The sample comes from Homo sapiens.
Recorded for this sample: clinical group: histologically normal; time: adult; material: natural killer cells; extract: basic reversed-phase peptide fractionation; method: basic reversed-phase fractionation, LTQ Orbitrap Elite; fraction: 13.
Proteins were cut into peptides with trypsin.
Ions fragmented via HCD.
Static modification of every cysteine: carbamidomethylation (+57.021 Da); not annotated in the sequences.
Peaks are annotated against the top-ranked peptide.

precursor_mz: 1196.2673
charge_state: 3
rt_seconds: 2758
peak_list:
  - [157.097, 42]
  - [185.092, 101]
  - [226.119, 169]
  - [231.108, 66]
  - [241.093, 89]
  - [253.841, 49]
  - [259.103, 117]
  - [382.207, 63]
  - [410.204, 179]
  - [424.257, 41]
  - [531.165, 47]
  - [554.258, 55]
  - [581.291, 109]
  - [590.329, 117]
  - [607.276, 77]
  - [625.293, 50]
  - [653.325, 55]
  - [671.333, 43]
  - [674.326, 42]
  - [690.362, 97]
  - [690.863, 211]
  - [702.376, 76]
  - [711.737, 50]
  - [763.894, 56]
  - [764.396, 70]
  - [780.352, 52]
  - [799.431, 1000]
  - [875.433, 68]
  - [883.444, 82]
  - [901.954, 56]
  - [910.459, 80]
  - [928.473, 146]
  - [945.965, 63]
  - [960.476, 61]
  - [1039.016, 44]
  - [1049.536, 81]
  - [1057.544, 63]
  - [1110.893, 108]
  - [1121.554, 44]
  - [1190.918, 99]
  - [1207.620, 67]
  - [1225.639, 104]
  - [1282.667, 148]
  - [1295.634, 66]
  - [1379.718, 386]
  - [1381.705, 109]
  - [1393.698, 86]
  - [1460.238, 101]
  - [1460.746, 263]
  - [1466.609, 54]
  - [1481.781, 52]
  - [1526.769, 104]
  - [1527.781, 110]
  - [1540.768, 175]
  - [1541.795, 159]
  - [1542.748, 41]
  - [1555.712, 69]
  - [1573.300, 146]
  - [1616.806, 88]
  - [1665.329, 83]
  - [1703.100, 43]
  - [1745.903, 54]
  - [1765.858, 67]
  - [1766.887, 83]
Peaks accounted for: {"226.12": "internal PAG", "231.11": "a3", "241.09": "b3-18", "259.10": "b3", "410.20": "internal PSPQ", "581.29": "internal PSGELP", "690.36": "y15(2+)", "702.38": "y8", "763.89": "y16(2+)", "764.40": "y16(2+) isotope", "799.43": "y9", "910.46": "y10-18", "928.47": "y10", "1207.62": "y13-18", "1225.64": "y13", "1282.67": "y14", "1379.72": "y15", "1460.24": "y30(2+)", "1460.75": "y30(2+) isotope", "1526.77": "y16", "1527.78": "y16 isotope"}
Assignment: (+43.01)-AGSPSPQPSGELPRKDGADAVFPGPSLEPPAGSSGVK
Confidence: 0.90
Mass error: +2.8 ppm
Share of listed intensity explained: 52%
Bond coverage: 9 of 36
Taxon: Homo sapiens
Neutral mass: 3585.780 Da
Residues the ladder does not order: A1-S3, P4-Q7, P8-V21, P25-L27, P30-K37